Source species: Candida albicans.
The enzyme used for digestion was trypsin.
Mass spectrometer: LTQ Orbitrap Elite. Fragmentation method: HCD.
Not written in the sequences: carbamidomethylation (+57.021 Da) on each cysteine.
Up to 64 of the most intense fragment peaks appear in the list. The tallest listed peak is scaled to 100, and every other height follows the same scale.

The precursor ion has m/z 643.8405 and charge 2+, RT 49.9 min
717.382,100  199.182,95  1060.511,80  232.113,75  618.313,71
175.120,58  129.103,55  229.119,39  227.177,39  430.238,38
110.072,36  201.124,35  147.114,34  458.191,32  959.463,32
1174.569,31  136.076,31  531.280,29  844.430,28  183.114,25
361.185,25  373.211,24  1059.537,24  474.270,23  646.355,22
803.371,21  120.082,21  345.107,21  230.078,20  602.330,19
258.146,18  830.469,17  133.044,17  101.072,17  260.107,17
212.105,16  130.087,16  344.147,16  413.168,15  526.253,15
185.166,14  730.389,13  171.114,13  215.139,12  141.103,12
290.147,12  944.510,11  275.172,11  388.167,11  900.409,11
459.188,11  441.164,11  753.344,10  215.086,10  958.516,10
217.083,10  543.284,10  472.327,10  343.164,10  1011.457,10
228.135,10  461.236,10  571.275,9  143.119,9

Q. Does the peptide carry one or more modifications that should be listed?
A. Negative.

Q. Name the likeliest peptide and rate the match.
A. LLTDNQQLADR
P(correct): 0.99
Competing matches: none close

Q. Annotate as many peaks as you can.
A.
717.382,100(?)  199.182,95(a(2))  1060.511,80(y(9))  232.113,75(?)  618.313,71(?)
175.120,58(y(1))  129.103,55(?)  229.119,39(?)  227.177,39(b(2))  430.238,38(?)
110.072,36(?)  201.124,35(?)  147.114,34(?)  458.191,32(?)  959.463,32(y(8))
1174.569,31(?)  136.076,31(?)  531.280,29(?)  844.430,28(y(7))  183.114,25(?)
361.185,25(y(3))  373.211,24(?)  1059.537,24(?)  474.270,23(y(4))  646.355,22(?)
803.371,21(?)  120.082,21(?)  345.107,21(?)  230.078,20(?)  602.330,19(y(5))
258.146,18(?)  830.469,17(?)  133.044,17(?)  101.072,17(immonium Q)  260.107,17(?)
212.105,16(?)  130.087,16(?)  344.147,16(?)  413.168,15(?)  526.253,15(?)
185.166,14(?)  730.389,13(y(6))  171.114,13(?)  215.139,12(?)  141.103,12(?)
290.147,12(y(2))  944.510,11(?)  275.172,11(?)  388.167,11(?)  900.409,11(?)
459.188,11(int(TDNQ))  441.164,11(?)  753.344,10(?)  215.086,10(?)  958.516,10(?)
217.083,10(?)  543.284,10(?)  472.327,10(?)  343.164,10(?)  1011.457,10(?)
228.135,10(?)  461.236,10(?)  571.275,9(?)  143.119,9(?)

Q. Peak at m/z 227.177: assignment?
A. The peak at m/z 227.177 comes from b(2), that is, the first 2 residues (LL), charge 1+.

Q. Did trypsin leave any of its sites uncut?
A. No missed sites.